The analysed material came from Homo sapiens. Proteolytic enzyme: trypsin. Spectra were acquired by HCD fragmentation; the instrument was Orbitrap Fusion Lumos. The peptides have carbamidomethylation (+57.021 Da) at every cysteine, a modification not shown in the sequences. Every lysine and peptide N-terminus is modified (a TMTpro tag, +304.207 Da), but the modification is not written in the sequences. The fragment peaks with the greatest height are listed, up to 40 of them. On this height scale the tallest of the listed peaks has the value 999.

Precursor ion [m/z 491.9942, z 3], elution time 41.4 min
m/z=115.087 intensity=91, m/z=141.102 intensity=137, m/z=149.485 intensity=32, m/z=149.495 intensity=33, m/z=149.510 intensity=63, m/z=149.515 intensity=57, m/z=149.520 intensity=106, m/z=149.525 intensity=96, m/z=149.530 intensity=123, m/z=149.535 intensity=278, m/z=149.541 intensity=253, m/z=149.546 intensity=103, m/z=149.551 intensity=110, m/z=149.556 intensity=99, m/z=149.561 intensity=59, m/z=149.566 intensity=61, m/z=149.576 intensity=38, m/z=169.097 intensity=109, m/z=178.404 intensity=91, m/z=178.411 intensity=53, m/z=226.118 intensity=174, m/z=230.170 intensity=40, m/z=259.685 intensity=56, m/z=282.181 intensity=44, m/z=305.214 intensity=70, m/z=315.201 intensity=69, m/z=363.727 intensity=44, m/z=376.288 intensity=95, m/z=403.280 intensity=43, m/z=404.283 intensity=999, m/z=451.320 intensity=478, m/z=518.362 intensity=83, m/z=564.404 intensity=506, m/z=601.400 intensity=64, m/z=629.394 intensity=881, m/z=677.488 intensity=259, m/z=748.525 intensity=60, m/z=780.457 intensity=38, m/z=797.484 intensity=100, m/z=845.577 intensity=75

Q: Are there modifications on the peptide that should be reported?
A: Modifications to report: none.

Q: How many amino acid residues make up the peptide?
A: Residue count: 8.

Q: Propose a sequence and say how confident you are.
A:
1. VPQPAILK | high

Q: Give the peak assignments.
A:
451.320,y1 +K
564.404,y2 +L
677.488,y3 +I
748.525,y4 +A
845.577,y5 +P
404.283,b1 +V
629.394,b3 +PQ
797.484,b5 +PA
780.457,b5-NH3
376.288,a1
601.400,a3
141.102,internal PA-CO
169.097,internal PA
226.118,internal PQ
282.181,internal PAI
305.214,intact tag